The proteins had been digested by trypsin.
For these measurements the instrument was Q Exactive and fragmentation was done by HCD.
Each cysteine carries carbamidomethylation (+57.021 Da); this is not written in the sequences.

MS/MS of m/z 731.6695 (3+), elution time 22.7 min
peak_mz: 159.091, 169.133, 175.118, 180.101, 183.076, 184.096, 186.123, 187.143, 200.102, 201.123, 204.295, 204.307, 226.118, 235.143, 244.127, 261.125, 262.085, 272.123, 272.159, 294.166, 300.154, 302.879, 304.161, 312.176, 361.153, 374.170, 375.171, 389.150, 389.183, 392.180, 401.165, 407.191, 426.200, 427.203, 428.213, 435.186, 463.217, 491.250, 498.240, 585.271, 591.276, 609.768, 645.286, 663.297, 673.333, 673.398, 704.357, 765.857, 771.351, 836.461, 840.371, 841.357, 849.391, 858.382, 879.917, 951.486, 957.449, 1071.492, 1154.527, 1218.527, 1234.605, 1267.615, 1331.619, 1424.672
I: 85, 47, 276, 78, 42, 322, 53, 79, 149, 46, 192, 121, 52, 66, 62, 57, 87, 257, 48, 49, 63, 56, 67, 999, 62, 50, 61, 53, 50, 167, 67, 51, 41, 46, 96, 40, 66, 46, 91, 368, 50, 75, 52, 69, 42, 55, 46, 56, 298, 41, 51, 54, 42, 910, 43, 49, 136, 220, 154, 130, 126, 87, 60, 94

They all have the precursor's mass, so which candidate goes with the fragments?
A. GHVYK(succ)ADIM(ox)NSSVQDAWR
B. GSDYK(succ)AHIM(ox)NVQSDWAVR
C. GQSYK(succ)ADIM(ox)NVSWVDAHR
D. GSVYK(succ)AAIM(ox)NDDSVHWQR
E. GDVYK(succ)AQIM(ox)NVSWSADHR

Select E (GDVYK(succ)AQIM(ox)NVSWSADHR). Per candidate, the matched b and y ions number 1 for A, 1 for B, 3 for C, 3 for D and 17 for E.

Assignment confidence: 90%
Annotation: {"159.091": "imm W", "175.118": "y1", "200.102": "internal AQ", "244.127": "a3", "261.125": "internal IM(ox)", "262.085": "internal M(ox)N", "272.123": "b3", "272.159": "internal K(succ)A-CO", "294.166": "y2-H2O", "300.154": "internal K(succ)A", "312.176": "y2", "361.153": "internal M(ox)NV", "375.171": "internal IM(ox)N", "389.183": "internal QIM(ox)", "392.180": "internal YK(succ)", "407.191": "a4", "427.203": "y3", "428.213": "internal K(succ)AQ", "435.186": "b4", "463.217": "internal YK(succ)A", "491.250": "internal VYK(succ)", "498.240": "y4", "585.271": "y5", "591.276": "internal YK(succ)AQ", "609.768": "y10(2+)", "645.286": "b5-H2O", "663.297": "b5", "765.857": "y13(2+)", "771.351": "y6", "840.371": "y7-H2O", "841.357": "y7-NH3", "858.382": "y7", "879.917": "y14(2+)", "957.449": "y8", "1071.492": "y9", "1154.527": "y10-CH4SO", "1218.527": "y10", "1267.615": "y11-CH4SO", "1331.619": "y11"}